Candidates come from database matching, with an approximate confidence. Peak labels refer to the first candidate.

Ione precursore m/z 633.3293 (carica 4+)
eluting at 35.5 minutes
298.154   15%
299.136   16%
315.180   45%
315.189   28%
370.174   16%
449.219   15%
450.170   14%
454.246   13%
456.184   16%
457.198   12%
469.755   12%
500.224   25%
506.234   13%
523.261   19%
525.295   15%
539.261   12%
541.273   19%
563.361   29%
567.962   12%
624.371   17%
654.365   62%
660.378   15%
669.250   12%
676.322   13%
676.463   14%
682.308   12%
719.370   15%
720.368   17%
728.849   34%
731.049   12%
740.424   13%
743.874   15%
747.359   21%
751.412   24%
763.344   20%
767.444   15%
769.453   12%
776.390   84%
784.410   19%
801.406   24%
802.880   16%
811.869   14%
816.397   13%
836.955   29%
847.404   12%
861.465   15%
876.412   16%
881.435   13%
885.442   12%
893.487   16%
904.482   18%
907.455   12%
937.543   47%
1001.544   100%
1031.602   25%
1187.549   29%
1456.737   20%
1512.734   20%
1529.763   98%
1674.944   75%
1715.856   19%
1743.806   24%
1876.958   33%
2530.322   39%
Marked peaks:
719.370 → y7
776.390 → y8 +G
904.482 → y9 +K
1001.544 → y10 +P
1456.737 → y14
728.849 → y14(2+)
1876.958 → y18
541.273 → b6
654.365 → b7 +L
767.444 → b8 +I
937.543 → b10 +AV
1529.763 → b15
523.261 → b6-18
1512.734 → b15-17
Candidates, best first:
  GFGVPT(-h2o)LIAVHPENDPKGEGMAIAK (35%)
Measured neutral mass: 2529.288 Da

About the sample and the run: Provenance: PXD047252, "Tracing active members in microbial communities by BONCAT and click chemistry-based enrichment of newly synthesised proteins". Species in the dataset: Saccharomyces cerevisiae and Escherichia coli str. K-12 substr. W3110. Sample details: extract: newly synthesised protein eluate (amino acid-blocked streptavidin beads). The enzyme used for digestion was trypsin. MS/MS acquired on Bruker Daltonics timsTOF series.